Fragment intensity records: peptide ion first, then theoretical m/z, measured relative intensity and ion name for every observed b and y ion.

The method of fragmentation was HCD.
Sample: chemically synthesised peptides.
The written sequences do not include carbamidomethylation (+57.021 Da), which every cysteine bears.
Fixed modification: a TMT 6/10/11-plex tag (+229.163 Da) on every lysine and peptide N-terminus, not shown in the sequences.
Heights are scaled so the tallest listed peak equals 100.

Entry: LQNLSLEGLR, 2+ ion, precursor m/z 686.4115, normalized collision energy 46
175.119 100 y1
288.203 8 y2
343.254 58 b1
345.224 66 y3
471.313 49 b2
474.267 9 y4
585.356 85 b3
587.351 10 y5
674.383 13 y6
698.440 32 b4
785.472 43 b5
787.467 8 y7
898.556 7 b6
901.510 8 y8
1029.569 11 y9
1084.620 2 b8

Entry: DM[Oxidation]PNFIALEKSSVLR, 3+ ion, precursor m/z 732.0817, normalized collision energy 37
175.119 100 y1
288.203 7 y2
345.197 79 b1
459.800 43 y6^2+
474.303 7 y4
492.233 29 b2
524.322 14 y7^2+
561.336 21 y5
580.864 21 y8^2+
616.382 29 y9^2+
672.924 14 y10^2+
703.328 21 b4
746.458 14 y11^2+
803.480 7 y12^2+
850.397 29 b5
852.006 100 y13^2+
918.593 21 y6
925.524 7 y14^2+
954.021 7 b13^2+
963.481 7 b6
1010.563 21 b14^2+
1034.518 7 b7
1047.636 29 y7
1160.720 29 y8
1231.757 50 y9
1344.841 14 y10

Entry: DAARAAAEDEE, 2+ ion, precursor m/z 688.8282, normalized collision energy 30
148.060 2 y1
345.197 8 b1
357.708 2 b5^2+
392.130 1 y3
393.227 2 b6^2+
416.234 1 b2
428.746 3 b7^2+
487.271 1 b3
493.267 16 b8^2+
521.173 1 y4
550.780 100 b9^2+
592.210 1 y5
615.302 30 b10^2+
643.372 2 b4
1032.459 7 y10
1100.553 1 b9

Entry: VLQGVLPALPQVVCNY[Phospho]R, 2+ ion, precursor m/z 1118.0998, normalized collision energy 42
175.119 20 y1
329.239 100 b1
418.149 5 y2
442.323 52 b2
532.192 7 y3
570.381 37 b3
627.403 71 b4
692.222 6 y4
726.471 43 b5
791.291 6 y5
839.555 35 b6
890.359 5 y6
936.608 4 b7
1007.645 13 b8
1115.470 16 y8
1299.592 4 y10
1396.644 12 y11
1665.818 4 y14

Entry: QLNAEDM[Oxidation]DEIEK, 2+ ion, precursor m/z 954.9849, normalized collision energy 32
358.229 100 b1
376.276 71 y1
471.313 50 b2
505.318 43 y2
585.356 43 b3
618.402 29 y3
656.393 29 b4
747.445 57 y4
785.435 29 b5
862.472 14 y5
900.462 71 b6
1009.507 14 y6
1162.525 14 b8

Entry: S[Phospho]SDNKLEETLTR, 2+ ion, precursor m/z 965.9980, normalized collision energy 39
175.119 100 y1
276.167 18 y2
389.251 17 y3
397.169 4 b1
490.298 62 y4
609.866 5 y8^2+
619.341 49 y5
666.888 58 y9^2+
724.401 4 y10^2+
748.384 17 y6
767.917 11 y11^2+
861.468 14 y7
1218.725 6 y8
1332.768 37 y9
1447.795 5 y10

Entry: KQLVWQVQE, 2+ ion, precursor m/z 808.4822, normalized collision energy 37
148.060 3 y1
276.119 11 y2
375.187 3 y3
464.323 100 b4^2+
557.363 49 b5^2+
587.428 13 b1
621.392 70 b6^2+
670.926 9 b7^2+
715.487 14 b2
734.956 2 b8^2+
828.571 18 b3
927.639 21 b4
1113.719 7 b5
1241.777 6 b6

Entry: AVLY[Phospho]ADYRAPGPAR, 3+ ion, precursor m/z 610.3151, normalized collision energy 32
175.119 6 y1
249.145 1 y5^2+
301.207 3 b1
362.714 2 y7^2+
400.276 3 b2
444.246 100 y8^2+
497.283 6 y5
513.360 3 b3
568.320 5 y6
631.313 5 b8^2+
666.831 3 b9^2+
715.335 1 y12^2+
743.868 3 b11^2+
756.389 2 b4
764.869 1 y13^2+
827.427 1 b5
827.913 3 b13^2+
942.453 20 b6

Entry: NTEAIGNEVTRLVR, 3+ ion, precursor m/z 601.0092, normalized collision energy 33
175.119 100 y1
274.187 6 y2
344.213 16 b1
372.248 36 y6^2+
387.271 10 y3
436.769 3 y7^2+
445.261 9 b2
493.791 4 y8^2+
522.301 17 y9^2+
574.303 39 b3
578.844 4 y10^2+
614.362 43 y11^2+
645.341 87 b4
678.883 11 y12^2+
707.878 17 b11^2+
729.407 20 y13^2+
758.425 27 b5
764.420 43 b12^2+
813.954 68 b13^2+
815.446 24 b6
929.489 7 b7
1043.596 4 y9
1058.532 11 b8

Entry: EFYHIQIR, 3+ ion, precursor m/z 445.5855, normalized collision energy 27
175.119 12 y1
265.176 4 y4^2+
288.203 7 y2
333.706 38 y5^2+
359.213 11 b1
403.705 72 b4^2+
415.238 3 y6^2+
416.262 72 y3
460.247 10 b5^2+
488.772 4 y7^2+
506.281 42 b2
524.277 12 b6^2+
529.346 100 y4
580.819 3 b7^2+
666.405 17 y5
669.345 87 b3
806.403 12 b4
829.468 1 y6

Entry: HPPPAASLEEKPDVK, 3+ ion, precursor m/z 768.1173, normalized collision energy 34
367.229 98 b1
376.276 6 y1
464.282 5 b2
475.344 23 y2
522.845 8 y5^2+
587.366 6 y6^2+
651.887 3 y7^2+
687.424 19 y4
708.429 2 y8^2+
751.945 3 y9^2+
787.464 3 y10^2+
808.464 6 b11^2+
822.982 3 y11^2+
871.509 24 y12^2+
914.504 5 b13^2+
920.035 40 y13^2+
968.561 100 y14^2+
1044.682 2 y5
1173.724 2 y6
1258.663 1 b10
1302.767 2 y7
1502.883 2 y9
1742.010 2 y12

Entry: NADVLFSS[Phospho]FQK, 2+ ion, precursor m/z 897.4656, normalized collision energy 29
344.213 18 b1
376.276 52 y1
415.250 16 b2
504.334 14 y2
530.277 100 b3
629.346 45 b4
651.403 30 y3
742.430 45 b5
889.498 56 b6
1264.654 7 y8

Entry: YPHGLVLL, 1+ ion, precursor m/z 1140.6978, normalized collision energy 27
393.234 32 b1
490.286 5 b2
627.345 29 b3
651.419 6 y6
684.367 19 b4
748.472 100 y7
797.451 55 b5
896.519 80 b6
1009.603 57 b7

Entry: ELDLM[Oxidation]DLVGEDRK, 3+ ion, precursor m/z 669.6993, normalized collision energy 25
266.692 50 y2^2+
523.314 100 y7^2+
587.324 50 b3
710.887 50 y10^2+
962.470 50 b6